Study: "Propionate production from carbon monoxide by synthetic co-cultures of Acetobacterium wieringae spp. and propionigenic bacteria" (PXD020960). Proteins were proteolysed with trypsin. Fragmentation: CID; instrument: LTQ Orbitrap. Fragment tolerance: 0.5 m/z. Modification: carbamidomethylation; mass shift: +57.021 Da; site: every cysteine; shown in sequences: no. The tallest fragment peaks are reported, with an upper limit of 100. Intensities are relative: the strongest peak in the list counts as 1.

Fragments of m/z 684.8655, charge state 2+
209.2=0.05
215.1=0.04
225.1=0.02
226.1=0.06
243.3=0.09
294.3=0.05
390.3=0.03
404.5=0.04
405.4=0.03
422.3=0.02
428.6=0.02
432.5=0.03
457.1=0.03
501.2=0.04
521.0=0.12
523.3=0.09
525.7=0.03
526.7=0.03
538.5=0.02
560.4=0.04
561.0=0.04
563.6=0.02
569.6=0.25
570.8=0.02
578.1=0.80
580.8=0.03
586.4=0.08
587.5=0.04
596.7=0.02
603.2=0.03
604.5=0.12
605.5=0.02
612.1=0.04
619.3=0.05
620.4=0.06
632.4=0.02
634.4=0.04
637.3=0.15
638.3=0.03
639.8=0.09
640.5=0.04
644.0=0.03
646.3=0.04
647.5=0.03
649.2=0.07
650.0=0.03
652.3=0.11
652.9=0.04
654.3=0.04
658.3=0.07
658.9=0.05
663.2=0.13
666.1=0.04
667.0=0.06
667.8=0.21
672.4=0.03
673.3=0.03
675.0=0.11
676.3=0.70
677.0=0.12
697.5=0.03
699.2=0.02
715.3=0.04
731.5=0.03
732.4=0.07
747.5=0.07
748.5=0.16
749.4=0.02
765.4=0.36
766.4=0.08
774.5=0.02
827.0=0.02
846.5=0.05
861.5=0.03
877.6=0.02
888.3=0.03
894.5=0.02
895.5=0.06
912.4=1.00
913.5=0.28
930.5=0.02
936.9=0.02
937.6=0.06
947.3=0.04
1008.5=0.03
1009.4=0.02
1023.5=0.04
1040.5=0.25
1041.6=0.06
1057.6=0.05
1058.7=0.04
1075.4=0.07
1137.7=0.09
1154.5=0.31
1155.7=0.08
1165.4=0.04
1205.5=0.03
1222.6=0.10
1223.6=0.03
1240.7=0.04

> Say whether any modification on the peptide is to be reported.
None to report.

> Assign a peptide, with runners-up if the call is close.
  TINKFQNTQFK, 99%

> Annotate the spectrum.
mz,ion
912.4,y(7)
578.1,y(9)^2
676.3,p-18^2
765.4,y(6)
1154.5,y(9)
913.5,y(7)+i
1040.5,y(8)
637.3,y(5)
521.0,y(8)^2
604.5,b(5)
1222.6,b(10)
523.3,y(4)
1137.7,y(9)-17
1155.7,y(9)+i
766.4,y(6)+i
586.4,b(5)-18
732.4,b(6)
1041.6,y(8)+i
846.5,b(7)
619.3,y(5)-18
1057.6,b(9)-18
1023.5,y(8)-17
215.1,b(2)
715.3,b(6)-17
587.5,b(5)-18+i
1205.5,b(10)-17
1223.6,b(10)+i
638.3,y(5)+i
894.5,y(7)-18
930.5,b(8)-17
605.5,b(5)+i
422.3,y(3)